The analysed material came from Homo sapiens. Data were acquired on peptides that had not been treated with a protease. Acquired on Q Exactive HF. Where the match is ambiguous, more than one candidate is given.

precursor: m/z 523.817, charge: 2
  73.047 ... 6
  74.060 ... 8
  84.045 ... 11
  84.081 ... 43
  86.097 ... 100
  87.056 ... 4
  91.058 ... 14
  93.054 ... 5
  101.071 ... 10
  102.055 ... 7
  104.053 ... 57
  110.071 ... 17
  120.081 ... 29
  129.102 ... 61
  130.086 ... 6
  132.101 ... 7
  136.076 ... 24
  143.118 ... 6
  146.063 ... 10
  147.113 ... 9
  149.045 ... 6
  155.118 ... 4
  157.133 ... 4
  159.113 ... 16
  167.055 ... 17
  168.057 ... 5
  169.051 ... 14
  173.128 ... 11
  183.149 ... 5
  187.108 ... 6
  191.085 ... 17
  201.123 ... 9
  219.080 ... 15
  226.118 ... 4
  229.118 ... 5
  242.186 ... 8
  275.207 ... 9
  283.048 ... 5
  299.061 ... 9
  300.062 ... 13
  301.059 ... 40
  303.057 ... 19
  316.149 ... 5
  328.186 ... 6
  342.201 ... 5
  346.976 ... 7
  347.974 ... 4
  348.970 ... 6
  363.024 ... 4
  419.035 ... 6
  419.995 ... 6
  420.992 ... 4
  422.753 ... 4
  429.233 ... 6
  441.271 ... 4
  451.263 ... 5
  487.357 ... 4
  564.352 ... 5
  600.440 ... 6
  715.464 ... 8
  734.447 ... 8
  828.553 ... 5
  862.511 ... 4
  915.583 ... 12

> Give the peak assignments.
84.081	imm K-NH3
86.097	imm L/I
104.053	imm M
129.102	y1-H2O
130.086	y1-NH3
147.113	y1
191.085	a2
219.080	b2
275.207	y2
316.149	internal-SLD
328.186	internal-DIV
342.201	internal-LDI
429.233	internal-SLDI
441.271	internal-LDIV
487.357	y4
600.440	y5
715.464	y6
828.553	y7
915.583	y8

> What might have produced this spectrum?
MSLDIVLKK
ID confidence: near certain

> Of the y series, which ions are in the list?
y1, y2, y4, y5, y6, y7 and y8.